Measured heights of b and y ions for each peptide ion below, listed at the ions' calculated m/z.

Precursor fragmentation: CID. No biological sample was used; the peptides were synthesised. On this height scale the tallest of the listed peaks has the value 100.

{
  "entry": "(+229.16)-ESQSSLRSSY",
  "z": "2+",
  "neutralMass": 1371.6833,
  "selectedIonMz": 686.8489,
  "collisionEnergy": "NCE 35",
  "mzs": [269.113,356.145,359.213,400.201,446.245,464.230,509.280,512.246,552.796,574.303,596.312,625.330,661.335,712.362,748.367,799.394,861.452,927.453,1014.485,1017.553,1104.585],
  "intensities": [7,9,34,1,12,2,100,9,23,32,72,11,24,11,34,23,31,11,66,2,4],
  "assignment": ["y2","y3","b1","y7++","b2","y8++","b7++","y4","b8++","b3","b9++","y5","b4","y6","b5","y7","b6","y8","y9","b7","b8"]
}

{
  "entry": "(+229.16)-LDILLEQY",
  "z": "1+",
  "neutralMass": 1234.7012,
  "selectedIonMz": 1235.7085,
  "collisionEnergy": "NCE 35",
  "mzs": [458.281,571.365,684.449,797.533,926.576,1054.635],
  "intensities": [40,32,62,62,100,87],
  "assignment": ["b2","b3","b4","b5","b6","b7"]
}

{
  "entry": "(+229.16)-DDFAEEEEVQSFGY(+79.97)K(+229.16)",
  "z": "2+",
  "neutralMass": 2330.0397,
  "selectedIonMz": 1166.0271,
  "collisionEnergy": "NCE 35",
  "mzs": [345.197,376.276,460.224,607.292,619.305,676.327,678.330,762.845,807.372,823.395,862.885,910.427,936.415,993.932,1038.486,1065.457,1137.554,1194.500,1266.597,1293.568,1395.640,1421.627,1508.659,1524.682,1653.725,1655.727,1712.749,1724.762,1871.830,1955.779,1986.857],
  "intensities": [15,22,84,27,34,57,37,2,71,49,7,99,79,2,11,76,59,92,20,100,11,85,22,17,5,16,8,11,53,13,17],
  "assignment": ["b1","y1","b2","b3","y2","y3","b4","y10++","b5","y4","y12++","y5","b6","y14++","y6","b7","y7","b8","y8","b9","y9","b10","b11","y10","y11","b12","b13","y12","y13","b14","y14"]
}

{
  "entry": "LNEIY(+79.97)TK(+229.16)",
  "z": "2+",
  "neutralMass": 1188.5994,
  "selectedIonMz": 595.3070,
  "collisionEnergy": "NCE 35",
  "mzs": [228.134,357.177,376.276,417.222,470.261,477.323,481.743,538.765,713.291,720.353,814.338,833.437,962.480],
  "intensities": [13,32,22,14,18,41,13,9,13,100,4,35,2],
  "assignment": ["b2","b3","y1","y4++","b4","y2","y5++","y6++","b5","y3","b6","y4","y5"]
}

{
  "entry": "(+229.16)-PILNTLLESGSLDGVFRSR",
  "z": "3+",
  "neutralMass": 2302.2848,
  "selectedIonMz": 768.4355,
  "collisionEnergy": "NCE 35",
  "mzs": [262.151,361.209,418.252,440.307,475.264,518.780,547.291,553.391,565.320,590.807,655.328,664.389,667.434,711.870,721.410,818.936,836.437,875.958,881.566,932.500,949.521,989.042,994.650,1021.578,1036.553,1065.094,1093.575,1123.692,1210.724,1267.746,1309.650,1354.778,1582.889],
  "intensities": [2,100,4,6,4,2,4,7,8,13,8,3,13,17,17,8,3,6,13,9,4,4,6,6,2,8,1,11,2,2,1,3,34],
  "assignment": ["y2","y6++","y3","b2","y8++","y9++","y10++","b3","y4","y11++","y12++","y5","b4","y13++","y6","y15++","y7","y16++","b6","y17++","y8","y18++","b7","b17++","y9","b18++","y10","b8","b9","b10","y12","b11","b13"]
}

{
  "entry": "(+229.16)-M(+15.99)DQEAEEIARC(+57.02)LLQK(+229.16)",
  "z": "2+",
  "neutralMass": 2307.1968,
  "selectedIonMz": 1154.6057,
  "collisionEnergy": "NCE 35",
  "mzs": [376.276,377.206,492.233,504.334,559.339,617.418,620.291,680.403,730.502,744.924,749.334,780.443,820.371,844.964,846.400,890.533,902.942,908.993,949.413,966.971,1046.634,1078.456,1117.671,1191.540,1230.755,1262.577,1359.798,1418.678,1488.841,1559.878,1688.920,1691.793,1804.877,1816.979,1932.006,1932.936],
  "intensities": [14,4,9,6,3,4,1,5,3,4,5,8,8,3,3,9,5,100,10,16,27,19,34,5,18,4,16,4,5,16,3,6,5,18,9,16],
  "assignment": ["y1","b1","b2","y2","y7++","y3","b3","y9++","y4","y10++","b4","y11++","b5","y12++","b12++","y5","b13++","y13++","b6","b14++","y6","b7","y7","b8","y8","b9","y9","b10","y10","y11","y12","b12","b13","y13","y14","b14"]
}

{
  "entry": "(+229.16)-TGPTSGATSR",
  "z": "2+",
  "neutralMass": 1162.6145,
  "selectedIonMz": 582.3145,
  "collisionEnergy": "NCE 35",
  "mzs": [175.119,262.151,331.218,363.199,388.239,417.209,434.236,485.292,491.257,586.340,673.372,679.337,730.393,776.390,801.430,833.411,902.478,989.510],
  "intensities": [15,6,35,4,27,4,6,4,13,6,17,4,27,44,62,100,37,33],
  "assignment": ["y1","y2","b1","y3","b2","y9++","y4","b3","y5","b4","b5","y7","b6","y8","b7","y9","b8","b9"]
}

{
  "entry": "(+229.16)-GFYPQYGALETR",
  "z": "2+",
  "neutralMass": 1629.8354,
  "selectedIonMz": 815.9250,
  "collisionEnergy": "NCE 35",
  "mzs": [276.167,287.192,405.209,434.260,517.767,518.293,589.330,597.323,646.352,672.833,694.376,809.415,822.435,937.474,985.498,1034.526,1042.520,1113.557,1197.590,1226.641,1344.658,1355.683,1456.731],
  "intensities": [26,11,5,34,6,4,4,62,14,2,5,6,12,3,13,100,11,24,29,11,10,38,12],
  "assignment": ["y2","b1","y3","b2","y9++","y4","y5","b3","y6","y11++","b4","y7","b5","y8","b6","y9","b7","b8","y10","b9","y11","b10","b11"]
}

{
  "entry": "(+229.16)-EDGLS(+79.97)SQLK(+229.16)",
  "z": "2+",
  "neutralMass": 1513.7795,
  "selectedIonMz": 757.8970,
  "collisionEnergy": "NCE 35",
  "mzs": [359.213,376.276,474.240,489.360,521.281,531.261,578.794,617.418,644.345,704.450,811.344,871.449,984.533,1026.434,1041.554,1139.518,1156.581],
  "intensities": [14,46,100,16,1,6,3,8,21,65,2,9,2,6,54,14,7],
  "assignment": ["b1","y1","b2","y2","y7++","b3","y8++","y3","b4","y4","b5","y5","y6","b7","y7","b8","y8"]
}

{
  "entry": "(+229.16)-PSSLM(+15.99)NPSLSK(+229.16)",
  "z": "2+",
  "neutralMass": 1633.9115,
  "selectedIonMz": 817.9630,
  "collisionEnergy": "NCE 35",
  "mzs": [463.308,614.371,760.477,761.406,874.520,875.449],
  "intensities": [33,33,100,67,33,67],
  "assignment": ["y2","b4","y5","b5","y6","b6"]
}

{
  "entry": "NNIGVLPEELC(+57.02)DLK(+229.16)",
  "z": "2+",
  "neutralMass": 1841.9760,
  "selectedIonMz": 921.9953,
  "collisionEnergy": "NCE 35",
  "mzs": [342.177,376.276,489.360,498.267,568.297,604.387,611.351,616.823,673.365,751.410,764.417,807.952,837.446,864.974,877.501,1006.544,1079.573,1135.587,1232.639,1239.604,1345.724,1354.631,1444.792,1467.715,1501.813],
  "intensities": [4,20,8,8,2,4,12,14,10,8,8,20,6,10,12,4,4,4,100,4,29,2,2,6,10],
  "assignment": ["b3","y1","y2","b5","y7++","y3","b6","y8++","y9++","y11++","y4","y12++","b8","y13++","y5","y6","b10","y7","y8","b11","y9","b12","y10","b13","y11"]
}